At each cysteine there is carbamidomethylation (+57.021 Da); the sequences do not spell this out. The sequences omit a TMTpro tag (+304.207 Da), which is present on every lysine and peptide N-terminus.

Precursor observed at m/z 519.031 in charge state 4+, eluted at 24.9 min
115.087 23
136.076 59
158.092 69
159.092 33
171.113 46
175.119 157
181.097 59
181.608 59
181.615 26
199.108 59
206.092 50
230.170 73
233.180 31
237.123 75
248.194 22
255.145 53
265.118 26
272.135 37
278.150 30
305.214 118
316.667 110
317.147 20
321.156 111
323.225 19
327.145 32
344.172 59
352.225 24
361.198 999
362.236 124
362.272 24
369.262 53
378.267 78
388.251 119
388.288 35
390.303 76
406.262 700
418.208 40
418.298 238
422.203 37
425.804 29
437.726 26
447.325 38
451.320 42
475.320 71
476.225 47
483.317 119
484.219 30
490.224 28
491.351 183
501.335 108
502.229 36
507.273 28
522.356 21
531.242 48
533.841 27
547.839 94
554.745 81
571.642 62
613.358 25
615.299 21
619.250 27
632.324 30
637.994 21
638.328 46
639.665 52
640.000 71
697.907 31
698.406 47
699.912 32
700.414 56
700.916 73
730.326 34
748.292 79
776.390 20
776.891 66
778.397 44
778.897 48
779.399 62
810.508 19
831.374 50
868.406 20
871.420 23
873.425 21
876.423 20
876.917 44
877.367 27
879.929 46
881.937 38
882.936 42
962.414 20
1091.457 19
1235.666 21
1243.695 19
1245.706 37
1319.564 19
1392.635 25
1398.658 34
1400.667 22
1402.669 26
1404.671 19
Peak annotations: 175.119 = y1+ +R; 361.198 = y2+ +W; 476.225 = y3+ +D; 632.324 = y4+ +R; 316.667 = y4++; 490.224 = y7++ +MTD; 554.745 = y8++ +E; 369.262 = b1++ +K; 425.804 = b2++ +L; 483.317 = b3++ +D; 547.839 = b4++ +E; 613.358 = b5++ +M; 571.642 = b9+++; 158.092 = y1-NH3+; 344.172 = y2-NH3+; 615.299 = y4-NH3+; 730.326 = y5-NH3+; 831.374 = y6-NH3+; 962.414 = y7-NH3+; 1091.457 = y8-NH3+; 1319.564 = y10-NH3+; 159.092 = W immonium; 305.214 = tag ion
Peptide call: KLDEMTDRDWR, probability 0.99
Modifications: only the fixed ones | Monoisotopic mass: 2072.0970 Da | Backbone bonds with an ion: 9 of 10 | Species: Homo sapiens | Observed mass: 2072.095 Da

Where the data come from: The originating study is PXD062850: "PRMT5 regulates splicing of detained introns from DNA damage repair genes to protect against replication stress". Taxon: Homo sapiens. Sample conditions: material: Merkel cell carcinoma cells. Proteins were subjected to digestion with trypsin. Recorded with HCD fragmentation (instrument: Orbitrap Eclipse).